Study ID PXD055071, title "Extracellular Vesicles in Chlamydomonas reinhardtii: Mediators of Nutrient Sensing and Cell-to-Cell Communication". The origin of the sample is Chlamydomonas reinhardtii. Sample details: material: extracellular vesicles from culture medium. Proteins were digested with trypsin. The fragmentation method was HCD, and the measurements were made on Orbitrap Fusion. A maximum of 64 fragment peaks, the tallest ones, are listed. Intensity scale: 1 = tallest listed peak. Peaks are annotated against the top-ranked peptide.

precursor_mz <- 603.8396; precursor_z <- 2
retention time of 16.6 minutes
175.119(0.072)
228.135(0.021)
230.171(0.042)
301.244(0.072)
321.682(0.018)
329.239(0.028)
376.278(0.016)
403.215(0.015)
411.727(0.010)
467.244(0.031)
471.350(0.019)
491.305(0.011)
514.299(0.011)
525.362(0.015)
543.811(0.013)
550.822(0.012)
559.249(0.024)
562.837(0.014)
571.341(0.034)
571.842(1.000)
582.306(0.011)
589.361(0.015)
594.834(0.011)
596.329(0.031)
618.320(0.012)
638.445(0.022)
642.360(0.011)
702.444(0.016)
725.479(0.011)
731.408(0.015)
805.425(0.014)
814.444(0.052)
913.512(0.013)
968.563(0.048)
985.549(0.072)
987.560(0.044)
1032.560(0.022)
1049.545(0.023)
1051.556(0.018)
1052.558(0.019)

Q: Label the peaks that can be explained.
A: 175.12 y1 +R, 618.32 y5, 731.41 y6 +I, 329.24 b1 +[TMT6plex]-V, 589.36 b3 +M[Oxidation]I, 702.44 b4 +L, 1032.56 b7 +SQD, 814.44 y7-CH4SO, 525.36 b3-CH4SO, 571.34 b3-H2O, 638.45 b4-CH4SO, 725.48 b5-CH4SO, 968.56 b7-CH4SO, 301.24 a1, 571.84 parent-CH4SO^2+, 594.83 parent-H2O^2+, 230.17 cleaved tag

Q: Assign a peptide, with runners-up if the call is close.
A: [TMT6plex]-VM[Oxidation]ILSQDR - 99%

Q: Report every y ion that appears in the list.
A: y1, y5 and y6.

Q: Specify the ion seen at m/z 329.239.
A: At m/z 329.239: b1, corresponding to the first residue (V), charge 1+.

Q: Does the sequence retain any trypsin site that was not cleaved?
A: Zero missed sites.

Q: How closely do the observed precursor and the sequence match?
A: The mass error is +0.5 ppm, as the calculated m/z is 603.8393.